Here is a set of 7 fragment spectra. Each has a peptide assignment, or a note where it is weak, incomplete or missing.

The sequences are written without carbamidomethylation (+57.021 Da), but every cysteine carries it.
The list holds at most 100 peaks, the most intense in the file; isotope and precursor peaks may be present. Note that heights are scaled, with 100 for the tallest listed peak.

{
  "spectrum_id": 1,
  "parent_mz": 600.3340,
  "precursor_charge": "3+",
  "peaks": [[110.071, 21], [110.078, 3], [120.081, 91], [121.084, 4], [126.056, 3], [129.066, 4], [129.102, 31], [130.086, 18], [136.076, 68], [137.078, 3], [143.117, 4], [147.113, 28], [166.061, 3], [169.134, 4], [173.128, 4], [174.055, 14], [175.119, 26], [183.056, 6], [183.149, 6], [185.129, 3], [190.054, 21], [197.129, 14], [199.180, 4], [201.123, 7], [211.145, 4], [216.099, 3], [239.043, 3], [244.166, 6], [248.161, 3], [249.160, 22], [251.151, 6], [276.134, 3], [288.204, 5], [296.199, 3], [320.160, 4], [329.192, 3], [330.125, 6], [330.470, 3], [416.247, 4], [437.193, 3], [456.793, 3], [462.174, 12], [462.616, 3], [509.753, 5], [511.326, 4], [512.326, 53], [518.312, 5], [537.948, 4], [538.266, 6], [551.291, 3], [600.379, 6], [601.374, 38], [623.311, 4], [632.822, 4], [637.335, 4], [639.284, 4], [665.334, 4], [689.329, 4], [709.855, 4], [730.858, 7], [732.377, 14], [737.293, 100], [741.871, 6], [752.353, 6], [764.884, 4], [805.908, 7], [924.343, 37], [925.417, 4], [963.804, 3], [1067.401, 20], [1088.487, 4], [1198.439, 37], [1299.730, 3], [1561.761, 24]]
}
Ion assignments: none made
Candidates, best first: no peptide assigned

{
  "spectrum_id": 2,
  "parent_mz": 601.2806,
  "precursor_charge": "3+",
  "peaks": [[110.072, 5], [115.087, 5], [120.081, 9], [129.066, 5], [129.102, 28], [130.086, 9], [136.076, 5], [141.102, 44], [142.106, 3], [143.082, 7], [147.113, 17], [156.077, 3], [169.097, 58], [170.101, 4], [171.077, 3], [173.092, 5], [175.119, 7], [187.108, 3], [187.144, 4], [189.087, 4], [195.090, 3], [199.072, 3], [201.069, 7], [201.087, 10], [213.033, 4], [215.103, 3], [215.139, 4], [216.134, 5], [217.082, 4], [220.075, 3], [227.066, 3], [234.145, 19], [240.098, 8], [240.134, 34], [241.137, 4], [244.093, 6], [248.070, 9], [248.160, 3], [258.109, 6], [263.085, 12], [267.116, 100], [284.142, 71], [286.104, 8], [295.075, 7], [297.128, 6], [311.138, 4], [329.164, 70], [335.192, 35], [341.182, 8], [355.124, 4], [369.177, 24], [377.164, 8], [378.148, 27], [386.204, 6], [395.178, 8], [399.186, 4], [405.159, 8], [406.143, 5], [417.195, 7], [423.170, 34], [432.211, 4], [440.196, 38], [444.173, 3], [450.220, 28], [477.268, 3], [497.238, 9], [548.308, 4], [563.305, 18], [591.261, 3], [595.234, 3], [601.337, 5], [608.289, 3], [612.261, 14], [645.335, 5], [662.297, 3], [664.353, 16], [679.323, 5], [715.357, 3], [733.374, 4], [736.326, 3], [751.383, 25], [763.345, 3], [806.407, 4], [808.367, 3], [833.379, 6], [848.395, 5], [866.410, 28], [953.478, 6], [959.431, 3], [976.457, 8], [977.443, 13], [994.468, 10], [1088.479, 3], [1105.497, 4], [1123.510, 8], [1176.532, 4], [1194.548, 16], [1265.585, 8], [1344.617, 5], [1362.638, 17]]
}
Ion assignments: none made
Candidates, best first: not identified

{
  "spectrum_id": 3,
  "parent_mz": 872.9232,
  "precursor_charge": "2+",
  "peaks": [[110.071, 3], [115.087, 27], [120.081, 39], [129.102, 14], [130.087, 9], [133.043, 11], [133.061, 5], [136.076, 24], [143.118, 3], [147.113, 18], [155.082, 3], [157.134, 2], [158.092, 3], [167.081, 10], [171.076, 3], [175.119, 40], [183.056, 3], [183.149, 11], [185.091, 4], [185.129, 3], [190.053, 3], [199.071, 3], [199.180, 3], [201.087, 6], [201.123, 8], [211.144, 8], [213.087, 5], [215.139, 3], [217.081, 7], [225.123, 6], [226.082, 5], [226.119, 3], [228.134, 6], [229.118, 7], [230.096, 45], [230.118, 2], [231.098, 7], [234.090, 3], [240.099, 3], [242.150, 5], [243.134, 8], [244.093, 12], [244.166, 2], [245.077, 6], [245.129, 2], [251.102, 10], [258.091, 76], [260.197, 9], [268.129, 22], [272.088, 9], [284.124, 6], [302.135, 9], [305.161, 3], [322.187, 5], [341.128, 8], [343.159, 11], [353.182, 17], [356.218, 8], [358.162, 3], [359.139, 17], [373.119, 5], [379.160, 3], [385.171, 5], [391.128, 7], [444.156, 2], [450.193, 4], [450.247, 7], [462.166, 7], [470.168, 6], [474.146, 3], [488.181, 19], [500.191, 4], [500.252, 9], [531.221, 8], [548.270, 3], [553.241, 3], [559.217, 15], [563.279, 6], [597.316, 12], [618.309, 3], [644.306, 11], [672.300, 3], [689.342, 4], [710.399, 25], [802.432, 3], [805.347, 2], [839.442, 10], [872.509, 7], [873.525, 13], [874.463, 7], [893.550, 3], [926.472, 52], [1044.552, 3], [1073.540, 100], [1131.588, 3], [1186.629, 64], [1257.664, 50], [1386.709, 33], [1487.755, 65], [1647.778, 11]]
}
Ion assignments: none made
Candidates, best first: none found

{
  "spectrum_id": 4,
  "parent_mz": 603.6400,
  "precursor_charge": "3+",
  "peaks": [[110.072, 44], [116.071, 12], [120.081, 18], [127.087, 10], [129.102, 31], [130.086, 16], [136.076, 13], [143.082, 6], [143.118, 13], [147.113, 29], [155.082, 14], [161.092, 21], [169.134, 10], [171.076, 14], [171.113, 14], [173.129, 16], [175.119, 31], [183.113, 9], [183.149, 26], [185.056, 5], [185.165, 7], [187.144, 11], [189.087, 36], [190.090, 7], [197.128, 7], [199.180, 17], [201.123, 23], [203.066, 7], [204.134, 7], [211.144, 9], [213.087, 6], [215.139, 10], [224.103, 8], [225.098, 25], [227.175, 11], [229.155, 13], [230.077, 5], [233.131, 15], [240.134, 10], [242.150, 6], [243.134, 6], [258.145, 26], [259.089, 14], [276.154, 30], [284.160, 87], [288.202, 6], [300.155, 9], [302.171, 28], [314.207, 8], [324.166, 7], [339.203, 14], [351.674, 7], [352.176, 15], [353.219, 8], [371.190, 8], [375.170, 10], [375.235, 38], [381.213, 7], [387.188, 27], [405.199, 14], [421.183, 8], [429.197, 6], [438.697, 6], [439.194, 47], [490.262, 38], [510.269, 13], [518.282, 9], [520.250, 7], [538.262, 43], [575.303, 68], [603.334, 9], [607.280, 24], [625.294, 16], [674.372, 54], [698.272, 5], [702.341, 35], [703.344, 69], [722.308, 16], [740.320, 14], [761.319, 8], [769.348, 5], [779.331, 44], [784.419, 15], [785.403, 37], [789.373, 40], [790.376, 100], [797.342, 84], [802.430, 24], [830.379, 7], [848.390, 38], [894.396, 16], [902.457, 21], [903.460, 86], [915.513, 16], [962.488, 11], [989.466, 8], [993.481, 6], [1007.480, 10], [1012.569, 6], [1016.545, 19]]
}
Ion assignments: [(575.303, "y5"), (674.372, "y6"), (439.194, "b4"), (110.072, "imm. H"), (779.331, "b8-NH3"), (538.262, "b5"), (785.403, "y7-NH3"), (129.102, "y1-H2O"), (276.154, "y2"), (147.113, "y1"), (387.188, "y3-H2O"), (258.145, "y2-H2O"), (225.098, "b2"), (802.430, "y7"), (607.280, "b6-H2O"), (915.513, "y8"), (625.294, "b6"), (130.086, "y1-NH3"), (722.308, "b7-NH3"), (784.419, "y7-H2O"), (405.199, "y3"), (339.203, "PLQ internal"), (510.269, "a5"), (300.155, "GLE internal"), (518.282, "y4"), (421.183, "b4-H2O"), (989.466, "b10-NH3"), (324.166, "b3"), (520.250, "b5-H2O"), (1012.569, "y9"), (429.197, "GLEE internal"), (438.697, "b9-NH3^2+")]
Candidates, best first:
1. HSVDVSNGPLQVGLEEK as its M+1 isotope	probable, 90%

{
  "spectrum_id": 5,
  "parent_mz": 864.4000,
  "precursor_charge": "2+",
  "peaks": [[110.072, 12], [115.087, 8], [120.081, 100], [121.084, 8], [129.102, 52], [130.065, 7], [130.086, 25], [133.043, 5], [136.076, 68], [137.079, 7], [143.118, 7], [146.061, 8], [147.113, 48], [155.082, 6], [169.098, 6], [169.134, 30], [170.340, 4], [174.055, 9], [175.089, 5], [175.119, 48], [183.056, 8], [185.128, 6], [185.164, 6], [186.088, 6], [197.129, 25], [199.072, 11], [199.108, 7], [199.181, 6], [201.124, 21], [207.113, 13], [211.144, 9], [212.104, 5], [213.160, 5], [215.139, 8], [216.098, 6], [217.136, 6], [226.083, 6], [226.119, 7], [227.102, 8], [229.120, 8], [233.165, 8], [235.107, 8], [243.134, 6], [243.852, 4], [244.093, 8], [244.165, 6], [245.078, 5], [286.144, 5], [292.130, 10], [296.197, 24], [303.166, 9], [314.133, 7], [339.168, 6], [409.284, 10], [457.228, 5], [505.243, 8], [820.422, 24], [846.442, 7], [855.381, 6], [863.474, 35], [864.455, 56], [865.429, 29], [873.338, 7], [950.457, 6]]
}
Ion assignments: none made
Candidates, best first: not identified

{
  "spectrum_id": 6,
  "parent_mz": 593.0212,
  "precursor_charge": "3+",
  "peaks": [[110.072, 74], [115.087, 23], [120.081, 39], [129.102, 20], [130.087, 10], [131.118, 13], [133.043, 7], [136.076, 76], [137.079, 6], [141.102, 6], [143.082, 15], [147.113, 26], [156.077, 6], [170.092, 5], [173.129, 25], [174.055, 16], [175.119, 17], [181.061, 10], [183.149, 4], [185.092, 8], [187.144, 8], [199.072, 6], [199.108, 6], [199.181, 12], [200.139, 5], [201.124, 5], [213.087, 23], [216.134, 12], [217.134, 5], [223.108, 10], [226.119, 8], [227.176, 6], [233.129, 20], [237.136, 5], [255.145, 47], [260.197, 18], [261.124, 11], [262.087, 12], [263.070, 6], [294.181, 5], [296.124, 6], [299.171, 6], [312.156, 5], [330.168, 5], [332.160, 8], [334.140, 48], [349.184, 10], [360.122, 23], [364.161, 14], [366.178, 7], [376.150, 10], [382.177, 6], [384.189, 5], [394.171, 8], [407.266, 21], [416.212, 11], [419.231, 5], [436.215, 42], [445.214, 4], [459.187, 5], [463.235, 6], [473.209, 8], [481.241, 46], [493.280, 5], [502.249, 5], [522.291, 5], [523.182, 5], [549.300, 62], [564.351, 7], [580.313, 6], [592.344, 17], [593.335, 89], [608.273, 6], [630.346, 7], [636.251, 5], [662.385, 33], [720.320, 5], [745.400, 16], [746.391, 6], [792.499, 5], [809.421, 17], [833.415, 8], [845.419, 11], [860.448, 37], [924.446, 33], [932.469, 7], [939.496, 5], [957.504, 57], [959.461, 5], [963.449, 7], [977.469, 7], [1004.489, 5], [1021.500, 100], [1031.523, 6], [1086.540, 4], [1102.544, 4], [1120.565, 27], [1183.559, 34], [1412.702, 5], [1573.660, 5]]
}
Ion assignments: none made
Candidates, best first: no peptide assigned

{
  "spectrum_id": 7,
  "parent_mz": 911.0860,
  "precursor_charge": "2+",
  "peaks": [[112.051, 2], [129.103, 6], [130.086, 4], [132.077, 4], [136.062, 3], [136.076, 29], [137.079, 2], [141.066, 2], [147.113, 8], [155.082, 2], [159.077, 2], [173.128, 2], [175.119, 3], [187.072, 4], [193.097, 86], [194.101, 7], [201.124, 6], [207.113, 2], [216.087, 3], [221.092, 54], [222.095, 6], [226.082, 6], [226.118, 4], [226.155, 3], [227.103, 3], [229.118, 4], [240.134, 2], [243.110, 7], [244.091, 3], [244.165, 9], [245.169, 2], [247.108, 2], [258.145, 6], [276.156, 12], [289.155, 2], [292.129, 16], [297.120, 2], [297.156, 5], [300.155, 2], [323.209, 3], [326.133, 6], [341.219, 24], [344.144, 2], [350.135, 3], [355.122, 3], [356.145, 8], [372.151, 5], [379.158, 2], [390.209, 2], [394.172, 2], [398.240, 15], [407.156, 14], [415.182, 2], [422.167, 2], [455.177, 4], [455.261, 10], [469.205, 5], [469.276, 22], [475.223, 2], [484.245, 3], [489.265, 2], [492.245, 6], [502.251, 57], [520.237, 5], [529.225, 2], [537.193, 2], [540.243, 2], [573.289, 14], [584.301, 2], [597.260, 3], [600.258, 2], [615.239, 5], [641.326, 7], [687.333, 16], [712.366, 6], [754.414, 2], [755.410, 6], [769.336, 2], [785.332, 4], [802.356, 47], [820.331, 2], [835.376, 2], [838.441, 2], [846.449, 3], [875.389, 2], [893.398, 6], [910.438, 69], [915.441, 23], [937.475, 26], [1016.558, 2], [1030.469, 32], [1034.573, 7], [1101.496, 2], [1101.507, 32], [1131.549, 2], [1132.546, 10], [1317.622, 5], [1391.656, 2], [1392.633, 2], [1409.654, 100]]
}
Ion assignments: none made
Candidates, best first: none found

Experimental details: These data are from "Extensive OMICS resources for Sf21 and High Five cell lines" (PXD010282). Species listed for the study: Spodoptera frugiperda and Trichoplusia ni. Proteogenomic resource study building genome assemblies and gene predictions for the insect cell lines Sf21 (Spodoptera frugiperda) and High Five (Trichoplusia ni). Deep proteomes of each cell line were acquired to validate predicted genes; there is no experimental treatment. Protein digestion was performed with trypsin. Fragment m/z values are singly charged equivalents where a charge could be assigned, and as recorded otherwise.